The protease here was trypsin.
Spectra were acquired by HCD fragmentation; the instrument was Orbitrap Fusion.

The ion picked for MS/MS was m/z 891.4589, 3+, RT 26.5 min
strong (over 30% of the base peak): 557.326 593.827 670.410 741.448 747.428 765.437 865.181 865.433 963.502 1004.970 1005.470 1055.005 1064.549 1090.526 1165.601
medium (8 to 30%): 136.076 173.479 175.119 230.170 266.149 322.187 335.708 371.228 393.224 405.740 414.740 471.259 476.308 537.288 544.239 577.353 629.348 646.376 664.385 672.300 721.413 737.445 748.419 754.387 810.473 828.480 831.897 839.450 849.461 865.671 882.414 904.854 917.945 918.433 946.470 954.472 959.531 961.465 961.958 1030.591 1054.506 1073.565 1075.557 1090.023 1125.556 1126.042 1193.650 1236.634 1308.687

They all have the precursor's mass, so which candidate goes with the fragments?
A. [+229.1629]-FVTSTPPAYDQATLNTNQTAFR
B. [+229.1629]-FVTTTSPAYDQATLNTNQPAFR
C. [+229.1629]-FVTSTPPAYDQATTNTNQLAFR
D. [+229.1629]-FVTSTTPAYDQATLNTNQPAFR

Choice C, [+229.1629]-FVTSTPPAYDQATTNTNQLAFR.

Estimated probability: 99%
Peak assignments: 175.119 [y_1]; 322.187 [y_2]; 393.224 [y_3]; 748.419 [y_6]; 849.461 [y_7]; 963.502 [y_8]; 1064.549 [y_9]; 1165.601 [y_10]; 1236.634 [y_11]; 954.472 [y_17++]; 476.308 [b_2]; 577.353 [b_3]; 664.385 [b_4]; 765.437 [b_5]; 959.531 [b_7]; 1030.591 [b_8]; 1193.650 [b_9]; 1308.687 [b_10]; 946.470 [y_8-NH3]; 1090.023 [y_20-H2O++]; 1090.526 [y_20-NH3++]; 646.376 [b_4-H2O]; 747.428 [b_5-H2O]; 737.445 [a_5]; 266.149 [PPA internal]; 544.239 [PPAYD internal]; 672.300 [PPAYDQ internal]; 136.076 [immonium Y]; 230.170 [cleaved tag]